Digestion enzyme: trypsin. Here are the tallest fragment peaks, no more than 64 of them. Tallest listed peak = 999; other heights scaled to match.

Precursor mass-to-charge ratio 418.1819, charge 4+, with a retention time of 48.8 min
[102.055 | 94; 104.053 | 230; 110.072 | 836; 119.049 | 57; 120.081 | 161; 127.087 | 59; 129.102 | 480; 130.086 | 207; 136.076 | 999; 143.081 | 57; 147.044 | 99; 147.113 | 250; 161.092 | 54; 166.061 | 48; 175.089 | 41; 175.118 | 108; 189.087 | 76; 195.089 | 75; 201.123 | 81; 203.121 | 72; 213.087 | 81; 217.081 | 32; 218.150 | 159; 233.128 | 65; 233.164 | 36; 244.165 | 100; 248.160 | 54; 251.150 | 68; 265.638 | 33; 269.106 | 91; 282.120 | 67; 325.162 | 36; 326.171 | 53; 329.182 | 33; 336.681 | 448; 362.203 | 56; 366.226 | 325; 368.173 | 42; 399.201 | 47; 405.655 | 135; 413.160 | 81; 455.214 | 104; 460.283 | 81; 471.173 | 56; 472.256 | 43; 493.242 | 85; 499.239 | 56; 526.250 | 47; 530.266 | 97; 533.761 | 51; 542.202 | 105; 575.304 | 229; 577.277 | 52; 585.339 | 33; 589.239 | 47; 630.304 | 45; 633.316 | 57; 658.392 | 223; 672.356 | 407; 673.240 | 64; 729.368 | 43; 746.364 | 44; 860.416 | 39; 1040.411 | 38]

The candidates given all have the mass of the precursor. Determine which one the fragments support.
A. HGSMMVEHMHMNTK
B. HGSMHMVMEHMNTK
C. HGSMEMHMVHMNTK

The answer is C.

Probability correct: 0.99
Fragment ions:
- 102.055: imm(E)
- 104.053: imm(M)
- 110.072: imm(H)
- 129.102: y1-H2O
- 130.086: y1-NH3
- 147.113: y1
- 195.089: b2
- 248.160: y2
- 282.120: b3
- 362.203: y3
- 368.173: internal-HMV
- 405.655: b7^2
- 413.160: b4
- 471.173: b8^2
- 493.242: y4
- 499.239: y8^2
- 542.202: b5
- 589.239: b10^2
- 630.304: y5
- 673.240: b6
- 729.368: y6
- 860.416: y7
- 1040.411: b9